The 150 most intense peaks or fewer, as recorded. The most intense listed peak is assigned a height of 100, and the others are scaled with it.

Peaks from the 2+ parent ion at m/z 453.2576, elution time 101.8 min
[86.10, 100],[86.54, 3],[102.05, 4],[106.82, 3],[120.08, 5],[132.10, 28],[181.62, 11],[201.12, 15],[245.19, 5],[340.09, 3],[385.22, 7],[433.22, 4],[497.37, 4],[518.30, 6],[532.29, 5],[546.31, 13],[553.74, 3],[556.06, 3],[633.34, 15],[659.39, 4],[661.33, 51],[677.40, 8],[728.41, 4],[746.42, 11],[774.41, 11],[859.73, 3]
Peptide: DIRFELL, high
Mods: none
Elemental formula: C42H68N10O12
Calculated monoisotopic mass: 904.5018 Da
Error: -1.3 ppm
Cleavages seen: 5 of 6
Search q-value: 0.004
Termini: one end was not made by the enzyme
Order not shown by the fragments: D1-I2
Explained peaks:
y(1) 132.10
y(2) 245.19
y(5) 677.40
b(3) 385.22
b(4) 532.29
b(5) 661.33
b(6) 774.41
y(5)-H2O 659.39
a(2) 201.12
a(5) 633.34
a(6) 746.42
int. RFE 433.22
int. IRFE 546.31
immonium L/I 86.10
immonium E 102.05
immonium F 120.08

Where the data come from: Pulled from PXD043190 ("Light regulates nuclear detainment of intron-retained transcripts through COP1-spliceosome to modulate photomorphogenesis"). Species sampled: Arabidopsis thaliana. The peptides come from proteins digested with trypsin. Peptides were fragmented with HCD and the spectra were recorded on Orbitrap Fusion.